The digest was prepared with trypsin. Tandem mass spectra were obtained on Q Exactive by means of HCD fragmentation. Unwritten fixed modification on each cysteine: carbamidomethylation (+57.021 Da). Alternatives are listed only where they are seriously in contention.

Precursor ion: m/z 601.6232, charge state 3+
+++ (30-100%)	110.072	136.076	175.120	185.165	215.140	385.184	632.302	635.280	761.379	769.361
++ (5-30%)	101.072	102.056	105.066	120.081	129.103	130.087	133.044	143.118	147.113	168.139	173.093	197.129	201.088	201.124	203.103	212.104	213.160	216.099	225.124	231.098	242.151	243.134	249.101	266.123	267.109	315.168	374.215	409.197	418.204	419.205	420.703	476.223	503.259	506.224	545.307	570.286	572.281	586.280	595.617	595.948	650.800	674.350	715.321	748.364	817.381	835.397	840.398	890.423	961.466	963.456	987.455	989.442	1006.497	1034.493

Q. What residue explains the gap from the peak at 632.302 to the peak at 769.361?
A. That is a gap of 137.059, so it matches histidine (H) (residue mass 137.059).

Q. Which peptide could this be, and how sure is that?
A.
#1 RFDSELSQAHEEAQR, probability 99%

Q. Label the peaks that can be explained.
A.
immonium Q	101.072
immonium E	102.056
immonium H	110.072
immonium F	120.081
internal EA-CO	173.093
y1+	175.120
internal EA	201.088
internal LS	201.124
internal EL-CO	215.140
internal SQ	216.099
internal EL-H2O	225.124
internal EL	243.134
internal HE-H2O	249.101
internal HE	267.109
y3+	374.215
y6++	385.184
b7-H2O++	409.197
b7++	418.204
b3+	419.205
y7++	420.703
y8-NH3++	476.223
y4+	503.259
b10++	586.280
p-H2O+++	595.617
p-NH3+++	595.948
y5+	632.302
b5+	635.280
b11++	650.800
b12++	715.321
b6+	748.364
y6+	769.361
b7-H2O+	817.381
b7+	835.397
y7+	840.398
b8+	963.456
a9+	1006.497
b9+	1034.493

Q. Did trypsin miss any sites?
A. Count: 1. Location: after R1.

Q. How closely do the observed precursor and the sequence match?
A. The m/z should be 601.6187 in theory, so the error is +7.4 ppm.

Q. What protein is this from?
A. Unconventional myosin-XVIIIa (MYO18A, Q92614), residues 1462 to 1476.

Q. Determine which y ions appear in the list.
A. y1, y3, y4, y5, y6 and y7.